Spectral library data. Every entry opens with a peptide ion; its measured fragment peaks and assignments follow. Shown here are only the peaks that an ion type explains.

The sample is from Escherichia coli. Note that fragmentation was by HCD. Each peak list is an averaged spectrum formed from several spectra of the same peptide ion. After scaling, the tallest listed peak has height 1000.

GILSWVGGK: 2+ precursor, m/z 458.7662
72.081:138 imm V
84.081:70 imm K-NH3
86.097:1000 imm L/I
129.102:97 y(1)-H2O
130.086:38 y(1)-NH3
143.118:847 a(2)
147.113:64 y(1)
159.092:111 imm W
171.113:241 b(2)
173.128:66 LS-CO internal
199.180:45 IL-CO internal
201.123:78 LS internal
204.134:45 y(2)
227.175:19 IL internal
246.124:12 SW-CO internal
261.155:213 y(3)
274.119:44 SW internal
284.196:24 b(3)
360.224:130 y(4)
369.191:45 LSW-H2O internal
387.203:25 LSW internal
430.205:38 SWVG internal
546.303:94 y(5)
633.335:234 y(6)
728.409:15 y(7)-H2O
746.419:217 y(7)
ID confidence: 99%

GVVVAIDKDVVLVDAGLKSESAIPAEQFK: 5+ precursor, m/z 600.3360
211.145:58 IP internal
242.152:58 AGL internal
256.167:130 b(3)
294.183:47 y(2)
298.142:53 PAE internal
355.236:40 b(4)
360.192:753 y(6)(2+)
405.218:35 y(3)-NH3
422.243:51 y(3)
426.201:103 PAEQ internal
426.273:63 b(5)
533.275:29 y(4)-H2O
539.361:36 b(6)
548.329:37 b(11)(2+)
551.286:96 y(4)
573.269:59 PAEQF internal
622.323:209 y(5)
719.377:1000 y(6)
744.394:35 y(14)-NH3(2+)
996.578:184 b(10)
1039.087:77 b(21)-H2O(2+)
1048.092:29 b(21)(2+)
1095.648:191 b(11)
1208.735:73 b(12)
1307.803:38 b(13)
ID confidence: 99%